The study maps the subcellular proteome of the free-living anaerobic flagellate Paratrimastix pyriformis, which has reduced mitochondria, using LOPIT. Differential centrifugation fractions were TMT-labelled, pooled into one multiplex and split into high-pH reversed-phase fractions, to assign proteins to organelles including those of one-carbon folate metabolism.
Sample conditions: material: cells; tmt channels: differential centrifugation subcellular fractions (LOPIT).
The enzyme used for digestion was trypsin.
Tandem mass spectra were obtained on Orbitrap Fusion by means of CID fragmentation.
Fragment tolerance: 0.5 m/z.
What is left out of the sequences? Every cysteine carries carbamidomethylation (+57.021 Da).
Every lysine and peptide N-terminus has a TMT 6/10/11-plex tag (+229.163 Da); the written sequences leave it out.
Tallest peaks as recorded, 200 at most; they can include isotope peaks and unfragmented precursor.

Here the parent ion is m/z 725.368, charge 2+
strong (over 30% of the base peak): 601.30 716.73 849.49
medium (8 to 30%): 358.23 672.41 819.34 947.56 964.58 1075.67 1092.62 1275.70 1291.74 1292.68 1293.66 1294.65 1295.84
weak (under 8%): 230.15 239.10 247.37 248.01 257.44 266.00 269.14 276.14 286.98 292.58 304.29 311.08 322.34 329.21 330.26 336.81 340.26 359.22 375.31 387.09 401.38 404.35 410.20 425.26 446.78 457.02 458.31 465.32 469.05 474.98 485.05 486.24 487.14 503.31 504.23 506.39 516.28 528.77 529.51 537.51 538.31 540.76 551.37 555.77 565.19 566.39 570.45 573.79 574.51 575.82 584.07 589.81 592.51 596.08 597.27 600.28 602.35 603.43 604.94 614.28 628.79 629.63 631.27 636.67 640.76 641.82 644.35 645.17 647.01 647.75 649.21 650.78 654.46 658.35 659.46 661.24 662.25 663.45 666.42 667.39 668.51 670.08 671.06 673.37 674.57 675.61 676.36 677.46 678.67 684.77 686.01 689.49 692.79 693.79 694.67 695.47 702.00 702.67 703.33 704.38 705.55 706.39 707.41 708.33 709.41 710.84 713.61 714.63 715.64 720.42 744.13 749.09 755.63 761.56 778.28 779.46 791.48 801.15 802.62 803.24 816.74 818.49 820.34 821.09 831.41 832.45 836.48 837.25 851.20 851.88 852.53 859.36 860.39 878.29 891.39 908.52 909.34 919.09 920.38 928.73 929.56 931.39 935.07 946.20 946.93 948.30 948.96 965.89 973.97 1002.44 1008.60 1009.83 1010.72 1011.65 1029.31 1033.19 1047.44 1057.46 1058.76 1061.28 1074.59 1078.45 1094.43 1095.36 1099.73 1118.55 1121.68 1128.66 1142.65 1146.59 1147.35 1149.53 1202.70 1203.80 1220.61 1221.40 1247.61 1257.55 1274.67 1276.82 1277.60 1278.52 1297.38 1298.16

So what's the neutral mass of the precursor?
From (m/z − 1.00728) × 2 we get 1448.721 Da.

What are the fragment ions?
y3 +AER = 375.31; y4 +Q = 503.31; y5 +Q = 631.27; y7 +AF = 849.49; y8 +D = 964.58; y9 +Q = 1092.62; b1 +Q = 358.23; b3 +QD = 601.30; b4 +A = 672.41; b5 +F = 819.34; b6 +Q = 947.56; b7 +Q = 1075.67; b8 +A = 1146.59; b9 +E = 1275.70; y5-NH3 = 614.28; y7-NH3 = 832.45; y9-H2O = 1074.59; b4-H2O = 654.46; a1 = 330.26; a2 = 458.31; a5 = 791.48; p-H2O 2+ = 716.73; b1 isotope = 359.22; b3 isotope = 602.35; b4 isotope = 673.37; b5 isotope = 820.34; b9 isotope = 1276.82

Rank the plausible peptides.
QQDAFQQAER
Certainty: secure

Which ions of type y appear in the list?
y3, y4, y5, y7, y8 and y9.

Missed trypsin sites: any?
Missed cleavages: none.